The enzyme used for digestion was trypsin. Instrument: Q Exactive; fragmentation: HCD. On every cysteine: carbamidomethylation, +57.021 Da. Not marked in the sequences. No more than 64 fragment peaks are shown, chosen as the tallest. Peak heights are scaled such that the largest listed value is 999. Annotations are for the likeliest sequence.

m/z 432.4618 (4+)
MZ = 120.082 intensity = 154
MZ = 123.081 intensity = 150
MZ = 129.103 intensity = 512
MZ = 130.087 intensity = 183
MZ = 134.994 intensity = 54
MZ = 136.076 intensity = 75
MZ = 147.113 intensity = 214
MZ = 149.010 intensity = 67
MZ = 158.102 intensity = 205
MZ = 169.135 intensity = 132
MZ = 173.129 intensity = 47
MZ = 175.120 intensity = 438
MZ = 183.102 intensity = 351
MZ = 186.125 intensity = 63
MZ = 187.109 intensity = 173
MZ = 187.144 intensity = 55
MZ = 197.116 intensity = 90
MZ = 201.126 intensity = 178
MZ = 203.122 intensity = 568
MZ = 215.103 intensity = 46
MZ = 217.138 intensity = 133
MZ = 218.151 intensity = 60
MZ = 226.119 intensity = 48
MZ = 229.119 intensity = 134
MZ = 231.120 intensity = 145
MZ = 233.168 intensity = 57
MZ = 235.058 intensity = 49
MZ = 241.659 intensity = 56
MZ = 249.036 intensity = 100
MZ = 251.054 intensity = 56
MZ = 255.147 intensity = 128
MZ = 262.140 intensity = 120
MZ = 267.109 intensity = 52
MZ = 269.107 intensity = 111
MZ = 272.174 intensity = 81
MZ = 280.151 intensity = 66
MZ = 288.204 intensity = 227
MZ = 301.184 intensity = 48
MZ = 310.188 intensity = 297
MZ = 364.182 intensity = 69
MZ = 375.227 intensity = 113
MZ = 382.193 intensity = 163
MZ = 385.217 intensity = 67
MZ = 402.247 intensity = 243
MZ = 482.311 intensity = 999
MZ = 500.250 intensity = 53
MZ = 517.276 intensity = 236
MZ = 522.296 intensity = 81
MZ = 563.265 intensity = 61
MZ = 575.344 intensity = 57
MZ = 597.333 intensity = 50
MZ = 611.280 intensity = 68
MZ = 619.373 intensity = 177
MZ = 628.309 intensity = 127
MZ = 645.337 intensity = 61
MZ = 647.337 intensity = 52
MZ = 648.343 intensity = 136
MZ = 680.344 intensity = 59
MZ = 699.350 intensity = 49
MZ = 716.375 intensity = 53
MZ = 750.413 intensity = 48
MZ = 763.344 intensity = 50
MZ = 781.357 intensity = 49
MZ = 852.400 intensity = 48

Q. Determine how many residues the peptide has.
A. It has 15 residues.

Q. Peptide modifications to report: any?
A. Nope.

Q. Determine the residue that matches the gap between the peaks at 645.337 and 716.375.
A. Measured gap 71.038 versus residue mass 71.037: a match to alanine (A).

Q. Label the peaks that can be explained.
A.
a2 203.122
y1 175.120
y3 402.247
y4 517.276
y2 288.204
b2 231.120
y5-NH3 628.309
y3-NH3 385.217
y5 645.337
y4-NH3 500.250
y6 716.375
y6-NH3 699.350

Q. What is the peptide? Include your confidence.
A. MVEEGKHEAAQDNLR
Confidence in the match: firm
Next best: none in contention

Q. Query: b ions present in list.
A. b2.

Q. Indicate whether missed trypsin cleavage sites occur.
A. Uncut after K6; total 1.

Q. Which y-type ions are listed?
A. y1, y2, y3, y4, y5 and y6.